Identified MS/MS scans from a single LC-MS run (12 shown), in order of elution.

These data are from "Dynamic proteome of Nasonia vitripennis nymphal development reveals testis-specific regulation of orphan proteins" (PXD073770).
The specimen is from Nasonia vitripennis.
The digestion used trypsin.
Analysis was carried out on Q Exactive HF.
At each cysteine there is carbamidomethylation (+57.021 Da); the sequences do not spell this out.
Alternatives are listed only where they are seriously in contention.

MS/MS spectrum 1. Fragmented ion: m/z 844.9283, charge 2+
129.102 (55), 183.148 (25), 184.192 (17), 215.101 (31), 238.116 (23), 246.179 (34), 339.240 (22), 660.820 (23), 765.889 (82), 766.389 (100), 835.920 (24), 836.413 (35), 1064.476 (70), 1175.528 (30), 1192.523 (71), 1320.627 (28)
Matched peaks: [(129.10, "y1-H2O"), (215.10, "internal DV"), (238.12, "b3-H2O"), (246.18, "y2"), (660.82, "y12^2"), (765.89, "y14^2"), (766.39, "y14^2+i"), (835.92, "precursor-H2O^2"), (836.41, "precursor-NH3^2"), (1064.48, "y10"), (1192.52, "y11"), (1320.63, "y12")]
Rank 1: ASPIKQESNNATSDVK, highly likely, 90%

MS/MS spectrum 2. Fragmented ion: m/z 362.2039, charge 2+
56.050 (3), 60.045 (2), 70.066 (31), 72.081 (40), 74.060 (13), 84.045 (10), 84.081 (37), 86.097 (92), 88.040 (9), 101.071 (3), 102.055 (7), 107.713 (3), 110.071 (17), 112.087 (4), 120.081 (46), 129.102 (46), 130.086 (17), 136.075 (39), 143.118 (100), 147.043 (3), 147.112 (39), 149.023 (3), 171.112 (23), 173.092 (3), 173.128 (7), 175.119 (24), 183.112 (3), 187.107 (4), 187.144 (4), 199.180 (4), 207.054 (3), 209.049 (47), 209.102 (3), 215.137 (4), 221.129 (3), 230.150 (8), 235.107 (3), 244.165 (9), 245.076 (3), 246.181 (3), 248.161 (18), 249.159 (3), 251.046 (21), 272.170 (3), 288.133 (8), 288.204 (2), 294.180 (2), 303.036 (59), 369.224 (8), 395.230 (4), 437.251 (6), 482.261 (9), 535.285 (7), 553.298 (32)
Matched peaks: [(60.05, "imm S"), (74.06, "imm T"), (84.08, "imm K-NH3"), (86.10, "imm L/I"), (120.08, "imm F"), (129.10, "y1-H2O"), (130.09, "y1-NH3"), (143.12, "a2"), (147.11, "y1"), (171.11, "b2"), (230.15, "y2-H2O"), (235.11, "internal SF"), (248.16, "y2"), (395.23, "y3"), (482.26, "y4"), (535.29, "y5-H2O"), (553.30, "y5")]
Rank 1: GLASFTK, almost certain, 99%

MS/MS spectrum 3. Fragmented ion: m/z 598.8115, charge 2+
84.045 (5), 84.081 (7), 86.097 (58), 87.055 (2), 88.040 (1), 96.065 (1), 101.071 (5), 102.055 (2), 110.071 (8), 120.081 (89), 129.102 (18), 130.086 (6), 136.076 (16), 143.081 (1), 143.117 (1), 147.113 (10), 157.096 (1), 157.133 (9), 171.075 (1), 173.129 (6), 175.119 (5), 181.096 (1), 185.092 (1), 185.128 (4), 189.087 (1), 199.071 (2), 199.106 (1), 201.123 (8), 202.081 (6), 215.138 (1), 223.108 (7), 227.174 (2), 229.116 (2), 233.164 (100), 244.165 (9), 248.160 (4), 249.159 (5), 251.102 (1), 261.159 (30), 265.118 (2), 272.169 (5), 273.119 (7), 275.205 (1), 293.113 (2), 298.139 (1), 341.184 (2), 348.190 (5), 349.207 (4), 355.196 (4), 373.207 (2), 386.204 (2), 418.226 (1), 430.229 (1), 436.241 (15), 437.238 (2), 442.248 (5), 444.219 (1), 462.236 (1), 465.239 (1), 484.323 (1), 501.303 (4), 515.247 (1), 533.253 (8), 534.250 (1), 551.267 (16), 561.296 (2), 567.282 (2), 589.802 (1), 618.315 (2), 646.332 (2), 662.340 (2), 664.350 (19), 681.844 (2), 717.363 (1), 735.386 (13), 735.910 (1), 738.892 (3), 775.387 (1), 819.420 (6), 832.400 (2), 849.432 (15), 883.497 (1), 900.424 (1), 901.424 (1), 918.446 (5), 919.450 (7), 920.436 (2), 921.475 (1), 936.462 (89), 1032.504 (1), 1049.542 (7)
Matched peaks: [(84.08, "imm K-NH3"), (86.10, "imm L/I"), (87.06, "imm N"), (88.04, "imm D"), (120.08, "imm F"), (129.10, "y1-H2O"), (130.09, "y1-NH3"), (147.11, "y1"), (157.13, "internal AL-CO"), (171.08, "internal ST-H2O"), (173.13, "internal LS-CO"), (185.13, "internal AL"), (189.09, "internal ST"), (201.12, "internal LS"), (202.08, "internal SN"), (229.12, "internal LD"), (233.16, "a2"), (248.16, "y2"), (261.16, "b2"), (273.12, "internal SNA"), (348.19, "b3"), (349.21, "y3"), (386.20, "internal LSNA"), (418.23, "y4-H2O"), (436.24, "y4"), (444.22, "b4-H2O"), (462.24, "b4"), (533.25, "y5-H2O"), (551.27, "y5"), (589.80, "precursor-H2O^2"), (646.33, "y6-H2O"), (664.35, "y6"), (735.39, "y7"), (832.40, "y8-NH3"), (849.43, "y8"), (918.45, "y9-H2O"), (936.46, "y9"), (1032.50, "b10-H2O"), (1049.54, "y10")]
Rank 1: FLSNALDSTTK, almost certain, 99%

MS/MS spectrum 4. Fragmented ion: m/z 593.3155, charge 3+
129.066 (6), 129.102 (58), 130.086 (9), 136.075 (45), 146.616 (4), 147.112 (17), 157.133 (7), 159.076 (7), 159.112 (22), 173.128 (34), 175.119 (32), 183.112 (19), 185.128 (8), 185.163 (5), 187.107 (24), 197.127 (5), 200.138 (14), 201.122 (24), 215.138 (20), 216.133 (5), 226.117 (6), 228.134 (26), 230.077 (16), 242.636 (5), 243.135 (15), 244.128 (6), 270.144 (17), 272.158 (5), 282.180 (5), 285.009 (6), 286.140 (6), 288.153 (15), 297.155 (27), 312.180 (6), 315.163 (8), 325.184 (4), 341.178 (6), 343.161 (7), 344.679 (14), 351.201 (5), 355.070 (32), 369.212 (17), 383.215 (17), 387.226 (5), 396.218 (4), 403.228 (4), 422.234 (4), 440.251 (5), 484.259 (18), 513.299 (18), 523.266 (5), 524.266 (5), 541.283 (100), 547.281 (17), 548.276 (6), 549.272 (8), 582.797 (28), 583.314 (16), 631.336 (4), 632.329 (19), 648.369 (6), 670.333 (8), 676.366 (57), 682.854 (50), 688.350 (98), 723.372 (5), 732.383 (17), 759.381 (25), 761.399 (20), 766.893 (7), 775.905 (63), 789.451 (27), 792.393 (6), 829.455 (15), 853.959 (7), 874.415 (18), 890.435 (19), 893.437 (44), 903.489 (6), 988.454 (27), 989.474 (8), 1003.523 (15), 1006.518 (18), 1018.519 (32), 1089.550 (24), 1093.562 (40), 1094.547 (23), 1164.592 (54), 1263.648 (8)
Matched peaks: [(129.07, "b2"), (129.10, "y1-H2O"), (130.09, "y1-NH3"), (147.11, "y1"), (200.14, "a3"), (226.12, "internal GVS-H2O"), (228.13, "b3"), (244.13, "internal GVS"), (270.14, "internal SVT-H2O"), (272.16, "internal TVA"), (288.15, "internal SVT"), (297.16, "b4-H2O"), (315.16, "b4"), (387.23, "internal VSVT"), (396.22, "b5-H2O"), (547.28, "y9^2"), (549.27, "y4"), (582.80, "y10^2"), (632.33, "y11^2"), (682.85, "y12^2"), (732.38, "y13^2"), (766.89, "y14-H2O^2"), (775.91, "y14^2"), (792.39, "y6"), (853.96, "y16^2"), (893.44, "y7"), (1006.52, "y8"), (1093.56, "y9"), (1164.59, "y10"), (1263.65, "y11")]
Rank 1: AGVSVTVASITDKECIK, almost certain, 99%
Likely also present: KLGDVYINDAFGTAHR (3+, m/z 592.97): y1 175.12, y3 383.22, y4 484.26, b5 513.30, y5 541.28, b6 676.37, y6 688.35, b7 789.45, y8 874.42, b8 903.49, y9 988.45, b9 1018.52, b10 1089.55

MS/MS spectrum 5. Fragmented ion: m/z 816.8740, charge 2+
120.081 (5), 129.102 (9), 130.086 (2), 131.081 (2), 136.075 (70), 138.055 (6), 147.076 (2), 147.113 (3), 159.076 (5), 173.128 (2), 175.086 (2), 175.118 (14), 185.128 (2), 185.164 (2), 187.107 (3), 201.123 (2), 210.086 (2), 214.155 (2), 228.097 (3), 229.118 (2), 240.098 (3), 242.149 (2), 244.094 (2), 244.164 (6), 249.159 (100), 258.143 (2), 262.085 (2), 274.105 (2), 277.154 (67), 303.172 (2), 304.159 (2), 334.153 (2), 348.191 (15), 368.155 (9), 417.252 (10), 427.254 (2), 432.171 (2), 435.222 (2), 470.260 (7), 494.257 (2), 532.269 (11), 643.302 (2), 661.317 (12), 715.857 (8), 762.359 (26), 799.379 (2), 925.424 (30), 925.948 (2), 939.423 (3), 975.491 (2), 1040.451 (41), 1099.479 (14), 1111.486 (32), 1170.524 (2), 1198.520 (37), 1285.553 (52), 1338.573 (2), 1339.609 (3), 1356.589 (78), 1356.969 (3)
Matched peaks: [(131.08, "internal AS-CO"), (136.08, "imm Y"), (159.08, "internal AS"), (175.12, "y1"), (185.13, "internal LA"), (201.12, "internal DL-CO"), (229.12, "internal DL"), (249.16, "a2"), (274.11, "internal SAD"), (277.15, "b2"), (304.16, "y2"), (348.19, "b3"), (435.22, "b4"), (532.27, "y4"), (643.30, "y5-H2O"), (661.32, "y5"), (762.36, "y6"), (925.42, "y7"), (1040.45, "y8"), (1111.49, "y9"), (1198.52, "y10"), (1285.55, "y11"), (1338.57, "y12-H2O"), (1356.59, "y12")]
Rank 1: YLASSADYTEDLER, almost certain, 99%

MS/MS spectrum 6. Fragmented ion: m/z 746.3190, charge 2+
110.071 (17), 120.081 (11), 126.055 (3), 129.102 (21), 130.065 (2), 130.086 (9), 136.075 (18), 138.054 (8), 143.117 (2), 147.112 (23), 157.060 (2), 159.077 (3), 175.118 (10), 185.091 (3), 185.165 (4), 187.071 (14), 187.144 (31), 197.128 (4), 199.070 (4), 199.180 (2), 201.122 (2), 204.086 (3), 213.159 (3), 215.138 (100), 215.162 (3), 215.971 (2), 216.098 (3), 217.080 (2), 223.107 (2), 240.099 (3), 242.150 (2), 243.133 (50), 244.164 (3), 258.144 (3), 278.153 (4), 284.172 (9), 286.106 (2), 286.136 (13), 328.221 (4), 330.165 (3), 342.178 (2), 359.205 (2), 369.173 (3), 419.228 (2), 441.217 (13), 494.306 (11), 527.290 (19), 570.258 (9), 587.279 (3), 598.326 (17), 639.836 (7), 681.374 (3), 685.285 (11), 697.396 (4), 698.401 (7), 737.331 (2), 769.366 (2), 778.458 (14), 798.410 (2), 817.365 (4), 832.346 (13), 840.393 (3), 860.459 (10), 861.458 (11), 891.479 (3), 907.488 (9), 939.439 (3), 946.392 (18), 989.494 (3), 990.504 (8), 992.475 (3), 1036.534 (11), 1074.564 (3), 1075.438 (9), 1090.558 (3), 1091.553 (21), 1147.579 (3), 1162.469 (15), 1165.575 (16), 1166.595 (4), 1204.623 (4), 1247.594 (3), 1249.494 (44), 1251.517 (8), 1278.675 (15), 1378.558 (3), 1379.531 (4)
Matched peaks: [(120.08, "imm F"), (129.10, "y1-H2O"), (130.09, "y1-NH3"), (136.08, "imm Y"), (147.11, "y1"), (199.07, "internal ES-H2O"), (215.14, "a2"), (217.08, "internal ES"), (243.13, "b2"), (278.15, "y2"), (330.17, "b3"), (441.22, "y3"), (570.26, "y4"), (685.29, "y5"), (832.35, "y6"), (946.39, "y7"), (1075.44, "y8"), (1162.47, "y9"), (1249.49, "y10")]
Rank 1: LESSENFDEYMK, almost certain, 99%
Likely also present: TLIEEEGLNPLHK (2+, m/z 746.90): y2 284.17, b3 328.22, y4 494.31, y7 778.46, y9 1036.53, y10 1165.58

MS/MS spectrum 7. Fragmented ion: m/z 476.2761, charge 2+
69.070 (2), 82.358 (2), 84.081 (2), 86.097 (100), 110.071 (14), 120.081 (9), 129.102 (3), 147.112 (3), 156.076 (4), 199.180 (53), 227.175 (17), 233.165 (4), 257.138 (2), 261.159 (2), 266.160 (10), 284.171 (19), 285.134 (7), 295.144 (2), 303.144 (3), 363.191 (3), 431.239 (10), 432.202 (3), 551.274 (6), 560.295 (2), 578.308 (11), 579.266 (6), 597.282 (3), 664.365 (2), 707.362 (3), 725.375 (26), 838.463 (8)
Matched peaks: [(84.08, "imm K-NH3"), (86.10, "imm L/I"), (110.07, "imm H"), (120.08, "imm F"), (129.10, "y1-H2O"), (147.11, "y1"), (199.18, "a2"), (227.18, "b2"), (233.17, "internal LF-CO"), (257.14, "internal FH-CO"), (261.16, "internal LF"), (266.16, "y2-H2O"), (284.17, "y2"), (285.13, "internal FH"), (295.14, "internal FF"), (363.19, "y5^2"), (431.24, "y3"), (432.20, "internal FFH"), (560.30, "y4-H2O"), (578.31, "y4"), (579.27, "internal FFFH"), (725.38, "y5"), (838.46, "y6")]
Rank 1: ILFFFHK, almost certain, 99%

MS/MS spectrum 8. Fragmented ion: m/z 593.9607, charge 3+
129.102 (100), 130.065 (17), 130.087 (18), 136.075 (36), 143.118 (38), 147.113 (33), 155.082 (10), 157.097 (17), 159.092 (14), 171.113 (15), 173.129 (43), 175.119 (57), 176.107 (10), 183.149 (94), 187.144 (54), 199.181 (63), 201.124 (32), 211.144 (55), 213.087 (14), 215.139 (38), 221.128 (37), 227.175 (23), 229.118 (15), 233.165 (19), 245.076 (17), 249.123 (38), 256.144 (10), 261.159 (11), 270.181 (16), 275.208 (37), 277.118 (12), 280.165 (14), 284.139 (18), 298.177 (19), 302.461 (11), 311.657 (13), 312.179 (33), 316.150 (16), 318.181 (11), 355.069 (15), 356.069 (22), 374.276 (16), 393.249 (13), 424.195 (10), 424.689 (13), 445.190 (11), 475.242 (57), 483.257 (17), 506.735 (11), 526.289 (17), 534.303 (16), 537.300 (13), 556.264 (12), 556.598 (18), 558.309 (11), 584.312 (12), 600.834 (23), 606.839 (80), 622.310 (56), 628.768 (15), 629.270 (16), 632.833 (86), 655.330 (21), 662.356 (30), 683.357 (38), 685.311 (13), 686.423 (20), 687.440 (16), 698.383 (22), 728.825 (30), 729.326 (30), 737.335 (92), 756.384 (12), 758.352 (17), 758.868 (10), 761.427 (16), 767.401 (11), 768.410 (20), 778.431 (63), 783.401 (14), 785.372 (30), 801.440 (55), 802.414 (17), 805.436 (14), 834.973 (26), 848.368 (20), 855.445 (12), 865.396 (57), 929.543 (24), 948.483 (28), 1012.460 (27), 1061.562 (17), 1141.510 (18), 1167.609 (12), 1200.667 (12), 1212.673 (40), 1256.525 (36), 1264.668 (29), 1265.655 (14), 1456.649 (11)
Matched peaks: [(136.08, "imm Y"), (175.12, "y1"), (183.15, "a2"), (211.14, "b2"), (280.17, "internal PLS-H2O"), (298.18, "internal PLS"), (311.66, "y4^2"), (312.18, "y2"), (316.15, "internal SID"), (393.25, "b4-H2O"), (424.20, "y6-H2O^2"), (424.69, "y6-NH3^2"), (445.19, "internal SIDE"), (475.24, "y3"), (506.74, "y7^2"), (526.29, "internal PLSID"), (556.26, "y13^3"), (556.60, "y13^3+i"), (622.31, "y4"), (628.77, "y9^2"), (629.27, "y9^2+i"), (655.33, "internal PLSIDE"), (685.31, "y10^2"), (728.83, "y11^2"), (729.33, "y11^2+i"), (737.34, "y5"), (768.41, "b7"), (785.37, "y12^2"), (848.37, "y6-NH3"), (865.40, "y6"), (1012.46, "y7"), (1141.51, "y8"), (1256.53, "y9"), (1456.65, "y11")]
Rank 1: LPLSIDEFQDFYHR, almost certain, 99%
Likely also present: VGLFTPDM(ox)AFEAIVKK (3+, m/z 594.65): y1 147.11, b2 157.10, b3 270.18, y2 275.21, y3 374.28, y6 687.44, y10 1167.61, y11 1264.67

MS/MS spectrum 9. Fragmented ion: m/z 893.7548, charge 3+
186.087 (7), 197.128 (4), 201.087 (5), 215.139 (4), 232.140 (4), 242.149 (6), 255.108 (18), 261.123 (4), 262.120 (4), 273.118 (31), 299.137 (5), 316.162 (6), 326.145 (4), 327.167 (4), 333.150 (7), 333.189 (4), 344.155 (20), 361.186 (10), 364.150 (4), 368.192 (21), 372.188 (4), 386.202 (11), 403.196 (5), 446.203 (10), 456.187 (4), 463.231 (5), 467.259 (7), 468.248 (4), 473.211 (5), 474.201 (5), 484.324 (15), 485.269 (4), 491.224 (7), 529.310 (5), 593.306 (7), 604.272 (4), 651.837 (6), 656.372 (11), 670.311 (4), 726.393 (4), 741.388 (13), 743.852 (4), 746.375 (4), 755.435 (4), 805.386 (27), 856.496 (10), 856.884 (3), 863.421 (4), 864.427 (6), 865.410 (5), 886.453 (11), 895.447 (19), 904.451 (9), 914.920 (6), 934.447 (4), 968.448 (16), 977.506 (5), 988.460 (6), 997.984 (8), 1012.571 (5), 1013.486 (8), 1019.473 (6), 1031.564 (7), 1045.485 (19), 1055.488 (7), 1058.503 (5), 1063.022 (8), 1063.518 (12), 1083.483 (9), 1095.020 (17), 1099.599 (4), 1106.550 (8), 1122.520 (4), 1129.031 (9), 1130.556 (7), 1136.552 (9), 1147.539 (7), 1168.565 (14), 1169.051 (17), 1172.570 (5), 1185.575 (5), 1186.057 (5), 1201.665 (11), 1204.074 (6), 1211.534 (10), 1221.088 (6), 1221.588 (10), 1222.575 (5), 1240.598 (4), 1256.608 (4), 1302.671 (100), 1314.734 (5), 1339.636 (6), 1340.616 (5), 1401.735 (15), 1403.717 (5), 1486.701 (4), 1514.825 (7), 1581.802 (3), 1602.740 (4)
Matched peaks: [(232.14, "y2"), (255.11, "b3-H2O"), (273.12, "b3"), (316.16, "y3-NH3"), (326.15, "b4-H2O"), (333.19, "y3"), (344.16, "b4"), (361.19, "internal FVN"), (372.19, "internal KQD"), (403.20, "y7^2"), (463.23, "a5"), (473.21, "b5-H2O"), (474.20, "b5-NH3"), (491.22, "b5"), (529.31, "y5-CH4SO"), (593.31, "y5"), (670.31, "y11^2"), (741.39, "y7-CH4SO"), (743.85, "y12^2"), (805.39, "y7"), (856.88, "y14-NH3^2"), (904.45, "y8-CH4SO"), (914.92, "y15^2"), (968.45, "y8"), (988.46, "y16^2"), (1013.49, "y17-CH4SO^2"), (1019.47, "y9-CH4SO"), (1045.49, "y17^2"), (1063.02, "y18-CH4SO^2"), (1063.52, "y18-CH4SO^2+i"), (1083.48, "y9"), (1095.02, "y18^2"), (1136.55, "y19-CH4SO^2"), (1147.54, "y10-CH4SO"), (1168.57, "y19^2"), (1204.07, "y20^2"), (1211.53, "y10"), (1339.64, "y11"), (1340.62, "b12"), (1486.70, "y12")]
Rank 1: SANAFVNFVQDFKQDYPDM(ox)ITGR, almost certain, 99%
Likely also present: NGTIVPVEITCSLLDR (2+, m/z 893.97): b4 386.20, b5 485.27, y7 864.43, y8 977.51, y9 1106.55, y11 1302.67, y12 1401.74, y13 1514.83

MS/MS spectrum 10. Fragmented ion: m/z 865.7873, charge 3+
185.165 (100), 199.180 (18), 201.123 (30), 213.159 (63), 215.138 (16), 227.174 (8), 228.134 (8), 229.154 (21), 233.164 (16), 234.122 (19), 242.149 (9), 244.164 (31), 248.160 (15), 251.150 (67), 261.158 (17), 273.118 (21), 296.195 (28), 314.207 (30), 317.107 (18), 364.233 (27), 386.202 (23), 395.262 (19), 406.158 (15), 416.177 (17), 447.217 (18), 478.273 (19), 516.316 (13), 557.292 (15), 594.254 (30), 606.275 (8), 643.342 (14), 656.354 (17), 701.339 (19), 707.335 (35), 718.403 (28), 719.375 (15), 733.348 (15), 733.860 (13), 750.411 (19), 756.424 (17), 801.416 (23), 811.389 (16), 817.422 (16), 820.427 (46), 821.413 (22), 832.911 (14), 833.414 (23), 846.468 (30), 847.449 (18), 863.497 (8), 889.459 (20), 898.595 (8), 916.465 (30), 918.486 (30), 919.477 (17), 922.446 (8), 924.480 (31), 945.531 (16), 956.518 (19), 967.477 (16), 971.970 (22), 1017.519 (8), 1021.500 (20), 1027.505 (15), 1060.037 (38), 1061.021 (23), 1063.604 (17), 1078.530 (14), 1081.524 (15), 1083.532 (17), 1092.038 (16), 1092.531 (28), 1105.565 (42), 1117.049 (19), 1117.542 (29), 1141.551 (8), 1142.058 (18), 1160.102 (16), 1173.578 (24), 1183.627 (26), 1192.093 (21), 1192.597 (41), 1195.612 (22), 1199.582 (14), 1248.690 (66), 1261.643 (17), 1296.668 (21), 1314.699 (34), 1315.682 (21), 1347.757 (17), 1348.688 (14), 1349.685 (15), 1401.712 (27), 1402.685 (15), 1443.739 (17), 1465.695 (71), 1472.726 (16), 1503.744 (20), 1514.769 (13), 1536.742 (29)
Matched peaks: [(185.17, "a2"), (213.16, "b2"), (296.20, "b3-H2O"), (314.21, "b3"), (395.26, "b4-H2O"), (406.16, "internal EEF"), (447.22, "y4"), (594.25, "y5"), (643.34, "y6-CH4SO"), (656.35, "b12-NH3^2"), (707.34, "y6"), (733.35, "y13^2"), (756.42, "y7-CH4SO"), (820.43, "y7"), (832.91, "y15^2"), (833.41, "y15^2+i"), (889.46, "y16^2"), (967.48, "y8"), (1027.51, "y18^2"), (1060.04, "y19-CH4SO^2"), (1081.52, "y9"), (1083.53, "y19-NH3^2"), (1092.04, "y19^2"), (1092.53, "y19^2+i"), (1141.55, "y20^2"), (1142.06, "y20^2+i"), (1192.09, "y21^2"), (1192.60, "y21^2+i"), (1465.70, "y13"), (1472.73, "y14-CH4SO"), (1536.74, "y14")]
Rank 1: VITVEEFLKAPTGENFLLM(ox)QGDK, almost certain, 99%

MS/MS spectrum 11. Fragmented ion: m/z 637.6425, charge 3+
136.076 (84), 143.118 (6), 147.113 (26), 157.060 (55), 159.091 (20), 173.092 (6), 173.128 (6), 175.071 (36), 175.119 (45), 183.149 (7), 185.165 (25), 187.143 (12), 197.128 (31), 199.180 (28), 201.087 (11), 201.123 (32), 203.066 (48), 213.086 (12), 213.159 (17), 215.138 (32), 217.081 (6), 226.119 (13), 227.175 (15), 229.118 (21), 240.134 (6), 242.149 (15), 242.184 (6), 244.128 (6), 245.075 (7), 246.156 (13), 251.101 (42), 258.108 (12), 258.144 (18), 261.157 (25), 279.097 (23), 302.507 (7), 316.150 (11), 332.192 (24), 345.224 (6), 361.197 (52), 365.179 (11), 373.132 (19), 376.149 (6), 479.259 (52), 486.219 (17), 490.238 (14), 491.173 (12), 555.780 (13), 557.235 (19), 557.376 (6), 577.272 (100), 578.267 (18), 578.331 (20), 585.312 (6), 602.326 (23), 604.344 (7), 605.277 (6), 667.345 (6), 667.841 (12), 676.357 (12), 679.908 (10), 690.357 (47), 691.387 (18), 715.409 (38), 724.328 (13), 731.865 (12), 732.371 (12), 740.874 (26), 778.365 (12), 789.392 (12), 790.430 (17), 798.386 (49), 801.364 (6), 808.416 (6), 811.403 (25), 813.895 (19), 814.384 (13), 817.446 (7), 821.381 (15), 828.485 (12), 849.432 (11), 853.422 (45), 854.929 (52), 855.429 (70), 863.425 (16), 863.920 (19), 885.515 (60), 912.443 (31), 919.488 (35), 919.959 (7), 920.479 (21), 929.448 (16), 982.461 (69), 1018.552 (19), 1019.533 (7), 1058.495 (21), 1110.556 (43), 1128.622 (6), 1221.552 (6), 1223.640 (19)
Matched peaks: [(136.08, "imm Y"), (159.09, "imm W"), (173.13, "internal IS-CO"), (175.07, "a2"), (175.12, "y1"), (201.12, "internal IS"), (203.07, "b2"), (217.08, "internal SE"), (229.12, "internal DL"), (240.13, "internal KE-H2O"), (242.15, "internal QL"), (242.18, "internal LK"), (245.08, "internal DE"), (258.11, "internal EQ"), (258.14, "internal KE"), (316.15, "b3"), (361.20, "y2"), (373.13, "internal DEQ"), (486.22, "internal LDEQ"), (490.24, "y3"), (555.78, "y8^2"), (577.27, "y4"), (667.35, "y10-H2O^2"), (667.84, "y10-NH3^2"), (676.36, "y10^2"), (690.36, "y5"), (731.87, "y11-H2O^2"), (732.37, "y11-H2O^2+i"), (740.87, "y11^2"), (798.39, "y12^2"), (801.36, "b7"), (853.42, "y6"), (854.93, "y13^2"), (855.43, "y13^2+i"), (912.44, "y14^2"), (929.45, "b8"), (982.46, "y7"), (1058.50, "b9"), (1110.56, "y8"), (1221.55, "b10"), (1223.64, "y9")]
Rank 1: SDLDEQLKEYISEWR, almost certain, 99%

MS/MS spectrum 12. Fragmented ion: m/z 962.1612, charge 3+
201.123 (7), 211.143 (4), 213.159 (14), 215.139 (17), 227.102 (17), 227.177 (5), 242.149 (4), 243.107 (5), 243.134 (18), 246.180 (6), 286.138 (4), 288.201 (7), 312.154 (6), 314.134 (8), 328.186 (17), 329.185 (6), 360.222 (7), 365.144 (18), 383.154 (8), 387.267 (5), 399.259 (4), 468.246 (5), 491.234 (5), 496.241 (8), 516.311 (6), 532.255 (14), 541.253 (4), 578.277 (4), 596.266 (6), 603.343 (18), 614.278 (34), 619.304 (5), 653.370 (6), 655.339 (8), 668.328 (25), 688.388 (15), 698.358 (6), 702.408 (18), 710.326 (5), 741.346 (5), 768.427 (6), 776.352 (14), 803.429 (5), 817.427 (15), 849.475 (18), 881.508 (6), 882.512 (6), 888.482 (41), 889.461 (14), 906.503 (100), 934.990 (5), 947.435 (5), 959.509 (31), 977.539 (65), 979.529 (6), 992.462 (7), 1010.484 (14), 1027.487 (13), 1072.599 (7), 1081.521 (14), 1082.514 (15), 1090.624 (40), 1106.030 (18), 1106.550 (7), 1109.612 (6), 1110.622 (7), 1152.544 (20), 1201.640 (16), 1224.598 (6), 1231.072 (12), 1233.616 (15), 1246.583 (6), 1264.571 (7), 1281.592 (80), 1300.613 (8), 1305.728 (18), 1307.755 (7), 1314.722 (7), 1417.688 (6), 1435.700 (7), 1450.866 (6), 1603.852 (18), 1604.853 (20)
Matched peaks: [(201.12, "internal SL"), (213.16, "internal VI"), (227.10, "internal EP"), (242.15, "internal LAG"), (288.20, "y2"), (314.13, "internal PES"), (387.27, "y3"), (468.25, "internal PPTTA"), (516.31, "y4"), (532.26, "b10-H2O^2"), (541.25, "b10^2"), (596.27, "b5-H2O"), (603.34, "y5"), (614.28, "b5"), (702.41, "y6"), (849.48, "y7"), (888.48, "y8-H2O"), (889.46, "y8-NH3"), (906.50, "y8"), (959.51, "y9-H2O"), (977.54, "y9"), (979.53, "y19-H2O^2"), (992.46, "b9-H2O"), (1010.48, "b9"), (1072.60, "y10-H2O"), (1081.52, "b10"), (1090.62, "y10"), (1152.54, "b11"), (1264.57, "b12-NH3"), (1281.59, "b12"), (1603.85, "y15"), (1604.85, "y15+i")]
Rank 1: (ac)-AENKEPPTTAAEPESSLLAGFVSEVIR, almost certain, 99%
Likely also present: ELEQGLQFEKDVCPVDLIIFFDVK (3+, m/z 961.16): b2 243.13, y2 246.18, y5 655.34, y6 768.43, y7 881.51, y9 1109.61